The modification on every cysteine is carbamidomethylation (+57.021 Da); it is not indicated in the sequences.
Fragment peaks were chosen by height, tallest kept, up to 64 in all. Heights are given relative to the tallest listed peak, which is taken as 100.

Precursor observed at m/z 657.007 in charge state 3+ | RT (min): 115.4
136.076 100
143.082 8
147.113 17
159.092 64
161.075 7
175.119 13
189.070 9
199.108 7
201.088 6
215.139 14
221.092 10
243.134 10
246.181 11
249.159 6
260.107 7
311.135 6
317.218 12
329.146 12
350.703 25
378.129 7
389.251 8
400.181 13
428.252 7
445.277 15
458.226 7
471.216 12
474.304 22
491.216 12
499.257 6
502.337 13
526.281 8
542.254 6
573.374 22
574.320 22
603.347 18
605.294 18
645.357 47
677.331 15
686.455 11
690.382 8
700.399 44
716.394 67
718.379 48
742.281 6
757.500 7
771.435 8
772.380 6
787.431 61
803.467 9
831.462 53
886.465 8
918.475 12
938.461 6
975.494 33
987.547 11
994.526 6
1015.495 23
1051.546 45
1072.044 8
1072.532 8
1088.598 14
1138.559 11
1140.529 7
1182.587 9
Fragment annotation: 136.076 (Imm-Y), 143.082 (AA internal), 147.113 (y1), 161.075 (GM-CO internal), 189.070 (GM internal), 201.088 (AE internal), 221.092 (YG internal), 246.181 (y2), 260.107 (GMA internal), 311.135 (AEQ-H2O internal), 317.218 (y3), 329.146 (AEQ internal), 378.129 (DDF internal), 400.181 (AAEQ internal), 428.252 (y4-NH3), 445.277 (y4), 458.226 (b4), 491.216 (DDFI internal), 526.281 (b9²⁺), 574.320 (y5), 605.294 (b5), 645.357 (y6), 690.382 (a6), 716.394 (y7), 718.379 (b6), 787.431 (y8), 803.467 (a7), 831.462 (b7), 918.475 (y9), 975.494 (y10), 994.526 (b8), 1051.546 (b9), 1138.559 (y11), 1182.587 (b10)
Likeliest peptide: KVDDFILYGMAAAEQAVK
Certainty: secure, 99%
Lower-ranked matches: nothing close
Modified residues: none
Monoisotopic mass: 1968.0026 Da
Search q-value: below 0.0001
From protein: 3-oxoacyl-[acyl-carrier-protein] synthase 2 (Pden_2904, A1B644)
Protein's organism: Paracoccus denitrificans
Neutral mass: 1967.999 Da
Further peaks fit a co-eluting peptide: LEFHLLHIGDLPHYNDDLWADAPESVLR, charge 5, m/z 657.93; its peaks: 175.119 (y1), 243.134 (b2), 474.304 (y4), 603.347 (y5), 700.399 (y6), 771.435 (y7), 886.465 (y8)

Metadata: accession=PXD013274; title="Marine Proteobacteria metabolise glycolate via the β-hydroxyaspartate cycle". This one is from Paracoccus denitrificans PD1222. The sample: strain: PD1222; material: cells; time: mid-exponential phase; extract: SDS lysate, tryptic peptides (SP3). Digestion protease: trypsin. The instrument used was Q Exactive.